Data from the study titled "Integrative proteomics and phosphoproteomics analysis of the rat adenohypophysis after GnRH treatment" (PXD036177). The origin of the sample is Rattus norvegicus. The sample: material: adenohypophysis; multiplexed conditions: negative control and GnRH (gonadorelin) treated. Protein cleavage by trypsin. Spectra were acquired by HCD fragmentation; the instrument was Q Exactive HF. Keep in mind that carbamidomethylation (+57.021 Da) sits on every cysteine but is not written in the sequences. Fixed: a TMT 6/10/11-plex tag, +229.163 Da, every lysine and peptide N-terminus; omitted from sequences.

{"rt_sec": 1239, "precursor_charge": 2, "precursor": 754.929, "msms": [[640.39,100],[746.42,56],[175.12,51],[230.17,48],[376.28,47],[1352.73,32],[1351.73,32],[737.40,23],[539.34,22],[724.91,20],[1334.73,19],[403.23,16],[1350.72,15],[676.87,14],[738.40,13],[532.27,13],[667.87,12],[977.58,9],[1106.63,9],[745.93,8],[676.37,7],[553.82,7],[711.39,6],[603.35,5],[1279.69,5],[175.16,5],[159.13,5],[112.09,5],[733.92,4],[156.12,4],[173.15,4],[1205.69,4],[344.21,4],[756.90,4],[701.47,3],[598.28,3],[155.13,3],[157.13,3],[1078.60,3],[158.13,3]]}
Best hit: NKFEEVER
Probability: 0.99
Formula: C61[13C]8H111N15[15N]2O20; Calculated monoisotopic mass: 1507.8400 Da; Share of listed intensity explained: 42%; Source protein: Glucosidase 2 subunit beta (Prkcsh, F7EM53); Location: 372-379; Order not fixed by the main ion series: F3-E4
Fragment annotation: 746.42 [parent-NH3 2+], 175.12 [y1], 230.17 [intact tag], 1334.73 [b7], 403.23 [y3], 532.27 [y4], 667.87 [b7 2+], 977.58 [b4], 1106.63 [b5], 745.93 [parent-H2O 2+], 553.82 [b5 2+], 603.35 [b6 2+], 112.09 [imm. R-NH3], 1205.69 [b6], 344.21 [b1], 701.47 [b2]